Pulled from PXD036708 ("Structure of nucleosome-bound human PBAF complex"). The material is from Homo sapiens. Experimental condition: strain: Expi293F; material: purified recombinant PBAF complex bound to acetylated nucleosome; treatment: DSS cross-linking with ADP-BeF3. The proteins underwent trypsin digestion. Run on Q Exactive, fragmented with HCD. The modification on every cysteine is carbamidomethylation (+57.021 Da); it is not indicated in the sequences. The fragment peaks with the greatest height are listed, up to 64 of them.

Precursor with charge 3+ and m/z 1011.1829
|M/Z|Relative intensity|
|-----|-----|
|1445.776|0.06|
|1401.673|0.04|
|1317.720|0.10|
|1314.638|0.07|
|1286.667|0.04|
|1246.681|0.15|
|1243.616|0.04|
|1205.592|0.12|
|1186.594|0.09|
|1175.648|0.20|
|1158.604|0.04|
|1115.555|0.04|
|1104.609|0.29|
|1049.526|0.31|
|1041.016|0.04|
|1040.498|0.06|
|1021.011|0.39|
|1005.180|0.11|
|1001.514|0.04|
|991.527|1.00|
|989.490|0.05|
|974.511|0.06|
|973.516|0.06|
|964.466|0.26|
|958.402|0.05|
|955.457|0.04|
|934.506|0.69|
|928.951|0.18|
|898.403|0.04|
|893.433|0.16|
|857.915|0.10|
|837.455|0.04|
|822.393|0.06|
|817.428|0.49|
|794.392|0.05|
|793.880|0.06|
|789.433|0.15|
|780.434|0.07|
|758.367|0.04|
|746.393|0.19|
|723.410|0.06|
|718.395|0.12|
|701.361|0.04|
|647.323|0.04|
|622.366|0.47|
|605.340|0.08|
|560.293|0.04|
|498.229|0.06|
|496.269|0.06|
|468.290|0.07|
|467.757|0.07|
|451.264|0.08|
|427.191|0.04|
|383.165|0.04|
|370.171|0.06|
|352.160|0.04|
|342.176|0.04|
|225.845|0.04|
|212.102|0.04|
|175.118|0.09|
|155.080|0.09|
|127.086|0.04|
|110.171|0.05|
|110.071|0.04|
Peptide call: RAGFQSVAPSGGAGASGGAGAAAALGPGGTPGPPVR, probability 99%
Modifications: none
Formula: C129H207N43O42
Cleavages seen: 25 of 35
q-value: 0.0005
Protein: SWI/SNF-related matrix-associated actin-dependent regulator of chromatin subfamily D member 1 (SMARCD1, Q96GM5)
Order not fixed by the main ion series: R1-Q5, P9-S10, P31-G32, P33-V35
Peak annotations:
y1+	175.118
y4+	468.290
y6+	622.366
y7+	723.410
y8+	780.434
y9+	837.455
y10+	934.506
y10++	467.757
y11+	991.527
y11++	496.269
y12+	1104.609
y13+	1175.648
y14+	1246.681
y15+	1317.720
y17+	1445.776
b5+	560.293
b6+	647.323
b7+	746.393
b8+	817.428
b10+	1001.514
b12+	1115.555
b13+	1186.594
b14+	1243.616
b15+	1314.638
b16+	1401.673
b18++	758.367
b19++	793.880
b20++	822.393
b21++	857.915
b22++	893.433
b23++	928.951
b24++	964.466
b25++	1021.011
b26++	1049.526
b30++	1205.592
y4-NH3+	451.264
y6-NH3+	605.340
y11-H2O+	973.516
y11-NH3+	974.511
b24-H2O++	955.457
b26-NH3++	1041.016
a7+	718.395
a8+	789.433
a13+	1158.604
parent-H2O+++	1005.180
GP-CO internal	127.086
GP internal	155.080
GPG internal	212.102
PSGGA internal	370.171
PSGGAG internal	427.191